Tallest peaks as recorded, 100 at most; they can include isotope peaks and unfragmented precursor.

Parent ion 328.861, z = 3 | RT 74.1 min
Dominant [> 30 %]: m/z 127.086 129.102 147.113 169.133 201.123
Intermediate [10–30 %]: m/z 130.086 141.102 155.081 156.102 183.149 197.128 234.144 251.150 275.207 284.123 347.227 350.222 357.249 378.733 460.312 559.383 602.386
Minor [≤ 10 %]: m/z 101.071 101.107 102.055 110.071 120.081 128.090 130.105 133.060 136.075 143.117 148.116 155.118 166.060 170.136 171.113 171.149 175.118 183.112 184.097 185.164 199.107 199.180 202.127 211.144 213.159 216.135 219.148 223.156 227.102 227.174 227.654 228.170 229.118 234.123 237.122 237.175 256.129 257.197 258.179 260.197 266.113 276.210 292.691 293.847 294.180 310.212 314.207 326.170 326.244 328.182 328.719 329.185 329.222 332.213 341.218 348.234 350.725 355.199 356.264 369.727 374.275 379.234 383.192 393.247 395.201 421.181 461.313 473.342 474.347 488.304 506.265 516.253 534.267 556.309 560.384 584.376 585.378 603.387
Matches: {"DIGPEVVKK": "very high, 99%"}
Molecular formula: C44H77N11O14; Share of listed intensity explained: 48%; From protein: Peroxisomal multifunctional enzyme type 2 (HSD17B4, P51659); Organism: Homo sapiens; Neutral mass: 983.561 Da; Residues whose order the peaks leave open: D1-I2
What each peak is: imm K (101.107) | imm E (102.055) | y1-H2O (129.102) | y1-NH3 (130.086) | y1-H2O M+1 (130.105) | y1 (147.113) | y1 M+1 (148.116) | a2 (201.123) | a2 M+1 (202.127) | b2 (229.118) | y4++ (237.175) | y2-H2O (257.197) | y2-NH3 (258.179) | int. GPE-H2O (266.113) | y2 (275.207) | y2 M+1 (276.210) | int. GPE (284.123) | y5-H2O++ (292.691) | int. PEV (326.170) | y6-H2O++ (341.218) | y6++ (350.222) | y6++ M+1 (350.725) | a4 (355.199) | y3-H2O (356.264) | y3-NH3 (357.249) | y7-H2O++ (369.727) | y3 (374.275) | y7++ (378.733) | y7++ M+1 (379.234) | b4 (383.192) | y4 (473.342) | y4 M+1 (474.347) | y5-H2O (584.376) | y5-H2O M+1 (585.378) | y5 (602.386) | y5 M+1 (603.387)

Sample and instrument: Sample origin: Homo sapiens. Sample details: material: cell line; strain: TYKNUCP. Proteolysis was carried out with trypsin. Ion dissociation was performed by HCD.